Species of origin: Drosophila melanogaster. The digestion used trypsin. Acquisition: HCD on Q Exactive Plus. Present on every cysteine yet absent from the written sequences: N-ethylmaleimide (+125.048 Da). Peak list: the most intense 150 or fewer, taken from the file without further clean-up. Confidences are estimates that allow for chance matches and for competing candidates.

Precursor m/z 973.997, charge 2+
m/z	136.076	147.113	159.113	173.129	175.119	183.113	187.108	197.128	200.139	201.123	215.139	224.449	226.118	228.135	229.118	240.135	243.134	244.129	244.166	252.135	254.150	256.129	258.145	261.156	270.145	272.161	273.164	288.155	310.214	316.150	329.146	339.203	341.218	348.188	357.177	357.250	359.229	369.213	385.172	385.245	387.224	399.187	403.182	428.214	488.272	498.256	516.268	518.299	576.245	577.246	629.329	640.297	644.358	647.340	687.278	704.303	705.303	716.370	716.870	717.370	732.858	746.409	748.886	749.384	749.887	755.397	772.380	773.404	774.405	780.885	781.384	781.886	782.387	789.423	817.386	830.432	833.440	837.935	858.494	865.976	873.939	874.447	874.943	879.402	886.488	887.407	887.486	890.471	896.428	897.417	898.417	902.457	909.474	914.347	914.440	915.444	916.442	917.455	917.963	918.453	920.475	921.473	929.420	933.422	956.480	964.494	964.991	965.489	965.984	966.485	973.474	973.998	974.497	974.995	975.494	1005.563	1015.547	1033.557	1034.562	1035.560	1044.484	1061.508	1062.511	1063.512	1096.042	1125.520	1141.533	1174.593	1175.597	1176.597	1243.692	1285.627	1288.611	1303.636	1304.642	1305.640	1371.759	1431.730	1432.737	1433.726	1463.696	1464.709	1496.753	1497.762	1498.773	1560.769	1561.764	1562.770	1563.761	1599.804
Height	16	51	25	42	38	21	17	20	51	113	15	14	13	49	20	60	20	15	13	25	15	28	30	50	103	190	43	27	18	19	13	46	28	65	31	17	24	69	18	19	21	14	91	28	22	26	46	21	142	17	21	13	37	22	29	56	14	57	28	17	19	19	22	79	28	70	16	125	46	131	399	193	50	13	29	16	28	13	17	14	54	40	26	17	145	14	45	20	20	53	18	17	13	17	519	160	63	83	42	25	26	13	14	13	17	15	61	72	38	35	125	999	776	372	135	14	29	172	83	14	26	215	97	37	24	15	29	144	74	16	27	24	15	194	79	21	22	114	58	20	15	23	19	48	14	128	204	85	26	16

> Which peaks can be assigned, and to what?
147.113 y1+, 261.156 y2+, 348.188 y3+, 576.245 y4+, 704.303 y5+, 817.386 y6+, 914.440 y7+, 1061.508 y8+, 1174.593 y9+, 1303.636 y10+, 1431.730 y11+, 716.370 y11++, 1560.769 y12+, 780.885 y12++, 830.432 y13++, 873.939 y14++, 917.455 y15++, 201.123 b2+, 288.155 b3+, 387.224 b4+, 516.268 b5+, 644.358 b6+, 773.404 b7+, 886.488 b8+, 1033.557 b9+, 1243.692 b11+, 1371.759 b12+, 1599.804 b13+, 244.129 y2-NH3+, 687.278 y5-NH3+, 896.428 y7-H2O+, 897.417 y7-NH3+, 1044.484 y8-NH3+, 1285.627 y10-H2O+, 772.380 y12-NH3++, 183.113 b2-H2O+, 270.145 b3-H2O+, 369.213 b4-H2O+, 498.256 b5-H2O+, 755.397 b7-H2O+, 1015.547 b9-H2O+, 173.129 a2+, 359.229 a4+, 488.272 a5+, 858.494 a8+, 1005.563 a9+, 964.991 p-H2O++, 973.998 p++, 159.113 internal SV-CO, 187.108 internal SV, 215.139 internal EL-CO, 229.118 internal VE, 240.135 internal EK-H2O, 243.134 internal EL, 258.145 internal EK, 316.150 internal SVE, 339.203 internal PLQ, 403.182 internal SSVE, 518.299 internal KELF, 577.246 y4+ iso1, 705.303 y5+ iso1, 716.870 y11++ iso1, 717.370 y11++ iso2, 774.405 b7+ iso1, 874.447 y14++ iso1, 874.943 y14++ iso2, 887.486 b8+ iso1, 898.417 y7-NH3+ iso1, 915.444 y7+ iso1, 916.442 y7+ iso2, 917.963 y15++ iso1, 965.489 p-H2O++ iso1, 965.984 p-H2O++ iso2, 966.485 p-H2O++ iso3, 974.497 p++ iso1, 974.995 p++ iso2, 975.494 p++ iso3, 1034.562 b9+ iso1, 1035.560 b9+ iso2, 1062.511 y8+ iso1, 1063.512 y8+ iso2, 1175.597 y9+ iso1, 1176.597 y9+ iso2, 1304.642 y10+ iso1, 1305.640 y10+ iso2, 1432.737 y11+ iso1, 1561.764 y12+ iso1, 1562.770 y12+ iso2, 1563.761 y12+ iso3

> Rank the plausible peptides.
ISSVEKELFPLQCSNK
Probability correct: 99%